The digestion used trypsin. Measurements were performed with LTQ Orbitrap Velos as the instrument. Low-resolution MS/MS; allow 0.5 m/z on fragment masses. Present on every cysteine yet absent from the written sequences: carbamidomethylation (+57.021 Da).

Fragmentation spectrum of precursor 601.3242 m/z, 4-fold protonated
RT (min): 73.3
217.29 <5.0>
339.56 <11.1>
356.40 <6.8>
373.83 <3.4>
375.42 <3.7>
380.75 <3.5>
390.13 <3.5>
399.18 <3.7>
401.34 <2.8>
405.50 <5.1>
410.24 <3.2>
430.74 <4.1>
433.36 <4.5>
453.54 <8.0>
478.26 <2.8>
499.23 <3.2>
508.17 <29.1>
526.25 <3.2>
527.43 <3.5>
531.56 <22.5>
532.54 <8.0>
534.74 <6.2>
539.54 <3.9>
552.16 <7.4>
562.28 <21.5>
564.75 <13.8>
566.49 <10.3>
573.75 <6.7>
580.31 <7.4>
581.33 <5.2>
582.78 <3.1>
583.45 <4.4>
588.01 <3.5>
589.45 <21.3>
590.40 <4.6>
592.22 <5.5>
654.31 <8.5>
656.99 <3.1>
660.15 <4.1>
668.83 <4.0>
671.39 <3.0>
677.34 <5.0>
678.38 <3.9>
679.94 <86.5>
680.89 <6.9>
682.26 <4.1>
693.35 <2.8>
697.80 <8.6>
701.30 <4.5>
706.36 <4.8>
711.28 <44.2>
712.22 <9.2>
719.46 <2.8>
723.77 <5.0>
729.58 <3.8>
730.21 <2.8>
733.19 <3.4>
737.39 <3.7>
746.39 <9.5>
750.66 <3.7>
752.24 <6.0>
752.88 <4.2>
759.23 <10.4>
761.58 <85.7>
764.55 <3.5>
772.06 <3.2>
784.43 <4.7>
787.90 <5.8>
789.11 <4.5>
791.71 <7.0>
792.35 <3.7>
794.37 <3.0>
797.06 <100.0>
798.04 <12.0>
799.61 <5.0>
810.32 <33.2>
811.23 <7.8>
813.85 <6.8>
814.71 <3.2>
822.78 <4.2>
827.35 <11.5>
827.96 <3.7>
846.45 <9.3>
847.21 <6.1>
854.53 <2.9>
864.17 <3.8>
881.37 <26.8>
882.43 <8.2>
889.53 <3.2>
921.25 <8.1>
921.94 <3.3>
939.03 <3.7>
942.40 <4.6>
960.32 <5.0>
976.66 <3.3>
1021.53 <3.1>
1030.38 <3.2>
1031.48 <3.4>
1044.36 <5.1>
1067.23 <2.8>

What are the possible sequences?
(pyro)-QSISKALVAYYQKYVDEASKK
P(correct): 0.99

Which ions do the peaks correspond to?
y13²⁺ 797.06
y11²⁺ 679.94
y12²⁺ 761.58
b7 711.28
b8 810.32
y12³⁺ 508.17
b9 881.37
y13³⁺ 531.56
y5 562.28
y10-H2O²⁺ 589.45
y14³⁺ 564.75
y6²⁺ 339.56
y7-NH3 759.23
y14²⁺ 846.45
b7 iso1 712.22
y18³⁺ 697.80
b9 iso1 882.43
b16²⁺ or y8-H2O 921.25
b8 iso1 811.23
y6 677.34